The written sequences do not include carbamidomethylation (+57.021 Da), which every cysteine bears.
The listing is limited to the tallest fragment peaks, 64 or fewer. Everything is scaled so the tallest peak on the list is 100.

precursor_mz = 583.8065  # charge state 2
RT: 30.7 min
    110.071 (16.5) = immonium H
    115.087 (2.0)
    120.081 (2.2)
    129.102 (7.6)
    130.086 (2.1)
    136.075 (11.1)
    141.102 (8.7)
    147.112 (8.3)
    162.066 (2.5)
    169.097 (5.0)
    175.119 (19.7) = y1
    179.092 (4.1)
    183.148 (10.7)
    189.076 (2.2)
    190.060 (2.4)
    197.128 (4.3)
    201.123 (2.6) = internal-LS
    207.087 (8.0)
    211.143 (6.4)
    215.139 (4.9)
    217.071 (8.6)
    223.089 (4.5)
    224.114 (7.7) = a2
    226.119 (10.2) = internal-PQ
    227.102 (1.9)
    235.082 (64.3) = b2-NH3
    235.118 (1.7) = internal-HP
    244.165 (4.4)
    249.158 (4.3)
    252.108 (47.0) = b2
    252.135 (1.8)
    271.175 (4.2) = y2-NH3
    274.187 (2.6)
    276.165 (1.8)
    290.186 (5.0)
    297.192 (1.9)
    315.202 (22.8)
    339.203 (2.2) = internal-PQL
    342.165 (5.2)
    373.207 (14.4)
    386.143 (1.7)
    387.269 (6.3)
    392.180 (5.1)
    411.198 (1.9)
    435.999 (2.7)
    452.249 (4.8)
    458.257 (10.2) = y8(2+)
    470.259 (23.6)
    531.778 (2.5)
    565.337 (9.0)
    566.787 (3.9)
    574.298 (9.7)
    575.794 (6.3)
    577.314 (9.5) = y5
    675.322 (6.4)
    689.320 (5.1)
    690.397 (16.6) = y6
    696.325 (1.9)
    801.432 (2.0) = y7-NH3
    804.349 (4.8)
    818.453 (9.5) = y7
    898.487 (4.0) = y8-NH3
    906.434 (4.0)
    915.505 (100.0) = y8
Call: NHPQLSAMIR (confidence 99%)
PTMs: none | Precursor mass error: -3.6 ppm | Intensity explained: 55% | Bond coverage: 5 of 9 | Source protein: Testis-specific Y-encoded-like protein 1 (TSPYL1, Q9H0U9) | Location: 285-294 | Observed mass: 1165.598 Da | Residues whose order the peaks leave open: N1-H2, S6-I9

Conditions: Species: Homo sapiens. Digested with trypsin. Fragmented by HCD.